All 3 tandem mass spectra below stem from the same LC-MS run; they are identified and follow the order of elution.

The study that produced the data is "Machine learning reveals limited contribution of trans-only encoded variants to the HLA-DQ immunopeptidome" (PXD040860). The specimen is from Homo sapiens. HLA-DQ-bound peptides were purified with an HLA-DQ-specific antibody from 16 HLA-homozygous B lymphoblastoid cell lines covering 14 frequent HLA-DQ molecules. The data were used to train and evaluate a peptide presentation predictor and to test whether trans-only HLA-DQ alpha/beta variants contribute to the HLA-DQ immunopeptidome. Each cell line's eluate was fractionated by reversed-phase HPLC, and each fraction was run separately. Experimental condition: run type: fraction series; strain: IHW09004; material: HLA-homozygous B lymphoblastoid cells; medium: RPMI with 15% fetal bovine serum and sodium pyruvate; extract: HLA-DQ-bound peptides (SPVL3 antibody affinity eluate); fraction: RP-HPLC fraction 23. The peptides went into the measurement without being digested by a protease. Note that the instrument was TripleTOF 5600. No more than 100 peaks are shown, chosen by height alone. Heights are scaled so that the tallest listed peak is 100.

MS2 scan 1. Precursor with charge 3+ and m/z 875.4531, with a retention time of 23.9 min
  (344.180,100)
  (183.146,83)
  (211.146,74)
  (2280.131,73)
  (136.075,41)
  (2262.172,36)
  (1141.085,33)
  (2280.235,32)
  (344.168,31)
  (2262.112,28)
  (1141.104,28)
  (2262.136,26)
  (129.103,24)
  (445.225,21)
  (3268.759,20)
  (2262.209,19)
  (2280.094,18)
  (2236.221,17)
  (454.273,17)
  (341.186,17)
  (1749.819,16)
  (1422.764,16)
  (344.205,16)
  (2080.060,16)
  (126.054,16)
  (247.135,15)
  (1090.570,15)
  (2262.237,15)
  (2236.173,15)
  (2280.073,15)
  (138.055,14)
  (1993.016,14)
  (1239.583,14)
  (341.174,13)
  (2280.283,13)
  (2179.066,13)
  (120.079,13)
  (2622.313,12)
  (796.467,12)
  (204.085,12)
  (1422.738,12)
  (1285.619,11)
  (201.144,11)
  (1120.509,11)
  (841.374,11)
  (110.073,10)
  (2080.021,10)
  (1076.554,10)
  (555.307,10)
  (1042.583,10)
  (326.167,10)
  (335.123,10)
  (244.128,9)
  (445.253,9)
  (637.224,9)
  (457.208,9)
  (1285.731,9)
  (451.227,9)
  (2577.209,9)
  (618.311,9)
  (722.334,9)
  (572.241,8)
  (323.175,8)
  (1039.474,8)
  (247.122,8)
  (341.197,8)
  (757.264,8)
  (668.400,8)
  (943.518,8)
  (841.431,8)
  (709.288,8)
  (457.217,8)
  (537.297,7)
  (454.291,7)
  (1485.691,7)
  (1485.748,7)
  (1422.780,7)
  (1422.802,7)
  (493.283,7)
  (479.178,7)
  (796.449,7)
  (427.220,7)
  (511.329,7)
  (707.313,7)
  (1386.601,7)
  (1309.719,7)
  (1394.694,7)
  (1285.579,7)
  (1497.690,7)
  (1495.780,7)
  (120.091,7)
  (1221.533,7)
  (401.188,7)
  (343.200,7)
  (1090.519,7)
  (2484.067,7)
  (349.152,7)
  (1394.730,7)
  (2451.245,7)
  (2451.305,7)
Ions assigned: 247.135 [y(2) +ID], 344.180 [y(3) +P], 445.225 [y(4) +T], 841.431 [y(15)^2+], 211.146 [b(2) +LP], 326.167 [b(3) +D], 454.273 [b(4) +K], 555.307 [b(5) +T], 668.400 [b(6) +L], 796.449 [b(7) +Q], 943.518 [b(8) +F], 1042.583 [b(9) +V], 1285.731 [b(11) +KD], 1422.780 [b(12) +H], 1090.570 [b(19)^2+], 1141.085 [b(20)^2+ +T], 427.220 [y(4)-H2O], 537.297 [b(5)-H2O], 183.146 [a(2)], 341.186 [internal-PDK], 343.200 [internal-TLQ], 457.217 [internal-PLMD], 572.241 [internal-PLMDD], 110.073 [immonium H], 120.079 [immonium F]
Top hit: LPDKTLQFVKDHPLMDDSVTPID
Estimated probability: 99%
Runners-up: none in contention

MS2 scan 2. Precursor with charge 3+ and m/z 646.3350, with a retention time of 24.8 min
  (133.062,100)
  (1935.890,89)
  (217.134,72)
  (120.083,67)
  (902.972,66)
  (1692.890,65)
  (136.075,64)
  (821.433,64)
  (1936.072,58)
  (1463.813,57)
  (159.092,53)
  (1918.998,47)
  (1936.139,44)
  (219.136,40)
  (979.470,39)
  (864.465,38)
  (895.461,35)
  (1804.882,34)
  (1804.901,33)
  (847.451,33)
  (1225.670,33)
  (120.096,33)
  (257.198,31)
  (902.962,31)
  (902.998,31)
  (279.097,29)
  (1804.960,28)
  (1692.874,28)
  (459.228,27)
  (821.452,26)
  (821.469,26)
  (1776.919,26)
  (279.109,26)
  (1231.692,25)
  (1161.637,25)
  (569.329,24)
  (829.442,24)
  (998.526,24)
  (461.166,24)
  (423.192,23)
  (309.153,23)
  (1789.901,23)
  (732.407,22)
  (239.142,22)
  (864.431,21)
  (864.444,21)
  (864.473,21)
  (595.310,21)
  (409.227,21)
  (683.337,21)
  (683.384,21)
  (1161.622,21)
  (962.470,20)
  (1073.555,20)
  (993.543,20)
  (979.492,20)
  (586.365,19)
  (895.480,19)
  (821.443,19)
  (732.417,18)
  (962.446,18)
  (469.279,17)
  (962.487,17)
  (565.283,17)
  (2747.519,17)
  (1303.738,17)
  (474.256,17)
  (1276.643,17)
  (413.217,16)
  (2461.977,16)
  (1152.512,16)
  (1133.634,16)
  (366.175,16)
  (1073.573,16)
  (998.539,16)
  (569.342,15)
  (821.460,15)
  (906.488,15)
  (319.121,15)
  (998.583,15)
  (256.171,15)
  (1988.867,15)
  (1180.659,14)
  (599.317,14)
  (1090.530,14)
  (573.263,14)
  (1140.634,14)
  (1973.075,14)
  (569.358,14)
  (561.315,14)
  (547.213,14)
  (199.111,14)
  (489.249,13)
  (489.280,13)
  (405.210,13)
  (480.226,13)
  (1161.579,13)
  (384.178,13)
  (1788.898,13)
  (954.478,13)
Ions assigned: 133.062 [y(1) +N], 864.465 [y(7)], 979.492 [y(8) +D], 1463.813 [y(12)], 732.407 [y(12)^2+], 1692.874 [y(14) +TQ], 1789.901 [y(15) +P], 895.461 [y(15)^2+], 474.256 [b(4)], 1073.555 [b(9)], 821.443 [b(14)^2+], 1804.960 [b(15) +Y], 902.972 [b(15)^2+], 279.097 [y(2)-NH3], 847.451 [y(7)-NH3], 962.446 [y(8)-NH3], 1090.530 [y(9)-NH3], 1276.643 [y(10)-NH3], 217.134 [a(2)], 120.083 [immonium F], 136.075 [immonium Y], 159.092 [immonium W]
Top hit: FPTQGIWKDVRIEAYN
Estimated probability: 90%
Runners-up: none in contention

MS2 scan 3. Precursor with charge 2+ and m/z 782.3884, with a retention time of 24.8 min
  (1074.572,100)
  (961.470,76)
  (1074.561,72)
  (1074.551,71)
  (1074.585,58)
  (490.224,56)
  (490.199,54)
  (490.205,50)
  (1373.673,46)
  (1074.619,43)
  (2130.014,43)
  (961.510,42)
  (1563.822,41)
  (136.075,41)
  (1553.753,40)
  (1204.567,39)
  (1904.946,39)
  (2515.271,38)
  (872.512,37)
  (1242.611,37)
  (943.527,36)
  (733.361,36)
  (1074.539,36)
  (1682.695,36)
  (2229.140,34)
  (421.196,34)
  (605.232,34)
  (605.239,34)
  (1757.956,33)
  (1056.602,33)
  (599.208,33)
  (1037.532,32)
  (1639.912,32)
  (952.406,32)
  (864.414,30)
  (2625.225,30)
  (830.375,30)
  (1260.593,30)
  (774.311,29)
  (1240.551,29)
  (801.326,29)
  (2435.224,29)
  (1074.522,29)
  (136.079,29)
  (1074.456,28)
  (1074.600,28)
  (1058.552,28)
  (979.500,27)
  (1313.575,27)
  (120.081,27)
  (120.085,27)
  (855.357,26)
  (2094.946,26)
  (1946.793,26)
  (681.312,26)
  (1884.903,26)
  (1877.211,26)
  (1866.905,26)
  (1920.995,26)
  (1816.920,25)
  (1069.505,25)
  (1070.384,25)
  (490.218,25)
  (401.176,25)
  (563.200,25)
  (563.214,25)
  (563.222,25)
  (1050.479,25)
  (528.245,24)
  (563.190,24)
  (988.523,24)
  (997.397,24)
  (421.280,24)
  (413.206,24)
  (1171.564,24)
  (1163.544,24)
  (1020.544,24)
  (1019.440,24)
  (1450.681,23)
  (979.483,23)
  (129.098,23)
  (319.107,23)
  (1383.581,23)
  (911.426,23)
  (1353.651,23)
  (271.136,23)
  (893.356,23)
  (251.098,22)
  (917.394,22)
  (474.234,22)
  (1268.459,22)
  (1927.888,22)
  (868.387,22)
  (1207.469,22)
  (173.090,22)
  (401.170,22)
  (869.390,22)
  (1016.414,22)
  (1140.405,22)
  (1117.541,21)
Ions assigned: 490.218 [y(5)], 605.239 [y(6) +D], 1240.551 [y(11)], 1353.651 [y(12) +I], 1450.681 [y(13) +P], 872.512 [b(7)], 1074.561 [b(9) +SD], 1373.673 [b(12) +PSD], 173.090 [y(2)-H2O], 120.081 [immonium F]
Top hit: IPIKSWFSDPSDTA
Estimated probability: 85%
Runners-up: none in contention